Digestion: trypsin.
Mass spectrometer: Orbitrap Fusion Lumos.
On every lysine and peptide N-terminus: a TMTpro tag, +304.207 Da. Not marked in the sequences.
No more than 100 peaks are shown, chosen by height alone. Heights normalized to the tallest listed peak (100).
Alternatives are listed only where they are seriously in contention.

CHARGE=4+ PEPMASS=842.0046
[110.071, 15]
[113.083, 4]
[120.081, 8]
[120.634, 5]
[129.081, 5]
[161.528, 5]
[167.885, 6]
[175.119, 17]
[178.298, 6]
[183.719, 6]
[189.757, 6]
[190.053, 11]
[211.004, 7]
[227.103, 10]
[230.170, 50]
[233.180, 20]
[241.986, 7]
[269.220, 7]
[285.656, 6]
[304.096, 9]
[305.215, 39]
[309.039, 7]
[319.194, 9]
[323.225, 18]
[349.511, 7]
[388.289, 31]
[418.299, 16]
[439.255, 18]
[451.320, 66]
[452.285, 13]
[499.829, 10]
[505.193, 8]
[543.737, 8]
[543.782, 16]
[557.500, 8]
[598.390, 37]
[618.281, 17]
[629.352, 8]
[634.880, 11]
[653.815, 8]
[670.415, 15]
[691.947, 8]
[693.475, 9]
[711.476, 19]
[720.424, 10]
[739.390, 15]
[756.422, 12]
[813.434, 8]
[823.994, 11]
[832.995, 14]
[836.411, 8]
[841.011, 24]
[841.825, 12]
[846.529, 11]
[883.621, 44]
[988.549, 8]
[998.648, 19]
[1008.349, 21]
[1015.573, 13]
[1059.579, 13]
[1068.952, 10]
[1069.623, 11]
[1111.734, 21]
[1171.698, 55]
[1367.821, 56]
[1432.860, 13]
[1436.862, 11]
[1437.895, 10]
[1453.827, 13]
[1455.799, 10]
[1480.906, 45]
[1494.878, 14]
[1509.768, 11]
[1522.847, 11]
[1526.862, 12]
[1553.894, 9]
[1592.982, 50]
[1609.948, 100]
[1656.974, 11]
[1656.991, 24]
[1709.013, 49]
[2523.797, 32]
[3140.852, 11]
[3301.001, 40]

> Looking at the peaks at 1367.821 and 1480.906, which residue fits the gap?
Taking the difference yields 113.085, in agreement with leucine or isoleucine (L/I), residue mass 113.084.

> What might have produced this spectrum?
FSAEKPVIEVPSM(ox)TILDKK
Probability correct: 0.99
Could also be: nothing close

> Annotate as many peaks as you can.
120.081 F immonium | 305.215 tag ion | 439.255 internal PVIE | 451.320 y1+ | 452.285 b1+ | 499.829 y3++ | 634.880 b6++ | 720.424 internal SAEK | 739.390 b4+ | 883.621 y2+ | 998.648 y3+ | 1111.734 y4+ | 1171.698 b5+ | 1367.821 b7+ | 1480.906 b8+ | 1592.982 y9-CH4SO+ | 1609.948 b9+ | 1656.991 y9+ | 1709.013 b10+